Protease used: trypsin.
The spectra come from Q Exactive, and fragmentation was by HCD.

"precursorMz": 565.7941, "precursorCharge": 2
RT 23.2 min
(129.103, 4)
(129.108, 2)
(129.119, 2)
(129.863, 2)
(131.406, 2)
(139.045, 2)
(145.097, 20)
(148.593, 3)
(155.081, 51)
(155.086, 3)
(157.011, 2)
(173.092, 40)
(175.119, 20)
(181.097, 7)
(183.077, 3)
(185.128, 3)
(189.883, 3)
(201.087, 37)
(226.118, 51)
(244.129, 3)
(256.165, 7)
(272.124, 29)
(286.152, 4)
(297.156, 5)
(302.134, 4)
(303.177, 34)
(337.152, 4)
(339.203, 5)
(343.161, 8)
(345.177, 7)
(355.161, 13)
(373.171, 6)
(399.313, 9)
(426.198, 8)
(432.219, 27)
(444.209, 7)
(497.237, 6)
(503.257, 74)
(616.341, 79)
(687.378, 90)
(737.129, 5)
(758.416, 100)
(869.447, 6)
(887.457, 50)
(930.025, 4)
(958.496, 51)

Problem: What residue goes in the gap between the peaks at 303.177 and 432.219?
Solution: Taking the difference yields 129.042, in agreement with glutamate (E), residue mass 129.043.

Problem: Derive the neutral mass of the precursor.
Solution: (m/z − 1.00728) × 2 = 1129.574 Da.

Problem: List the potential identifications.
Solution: ATAEAALAEQR
Match probability: 0.99

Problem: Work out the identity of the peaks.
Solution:
ion	m/z
a2	145.097
b2-H2O	155.081
b2	173.092
y1	175.119
int. AE-H2O	183.077
int. AL	185.128
int. AE	201.087
b3-H2O	226.118
b3	244.129
int. AAL	256.165
int. AEA	272.124
y2-NH3	286.152
int. TAE	302.134
y2	303.177
int. AEAA	343.161
a4	345.177
b4-H2O	355.161
b4	373.171
b5-H2O	426.198
y3	432.219
b5	444.209
b6-H2O	497.237
y4	503.257
y5	616.341
y6	687.378
y7	758.416
y8-H2O	869.447
y8	887.457
y9	958.496

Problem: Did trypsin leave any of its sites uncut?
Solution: No.

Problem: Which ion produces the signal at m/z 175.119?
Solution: m/z 175.119 is due to y1, that is, the last residue (R), charge 1+.

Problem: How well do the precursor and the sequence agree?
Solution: The theoretical m/z is 565.7937, which gives an error of +0.8 ppm.